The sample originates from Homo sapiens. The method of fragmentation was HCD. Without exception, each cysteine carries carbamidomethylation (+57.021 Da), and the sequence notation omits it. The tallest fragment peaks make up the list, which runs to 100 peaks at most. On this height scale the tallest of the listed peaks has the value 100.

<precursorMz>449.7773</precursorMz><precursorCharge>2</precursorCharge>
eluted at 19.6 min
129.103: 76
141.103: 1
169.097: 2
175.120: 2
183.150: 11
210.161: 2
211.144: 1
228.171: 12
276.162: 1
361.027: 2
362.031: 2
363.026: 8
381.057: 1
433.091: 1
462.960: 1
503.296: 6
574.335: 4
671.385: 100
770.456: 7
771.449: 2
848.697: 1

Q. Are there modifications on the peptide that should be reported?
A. None to report.

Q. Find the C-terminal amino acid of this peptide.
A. Arginine [R].

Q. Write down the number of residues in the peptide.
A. Length: 8 residues.

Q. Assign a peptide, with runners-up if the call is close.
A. KVPANITR (99%)

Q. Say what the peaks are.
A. 141.103 -> int. PA-CO, 169.097 -> int. PA, 175.120 -> y1+, 210.161 -> b2-H2O+, 211.144 -> b2-NH3+, 228.171 -> b2+, 503.296 -> y4+, 574.335 -> y5+, 671.385 -> y6+, 770.456 -> y7+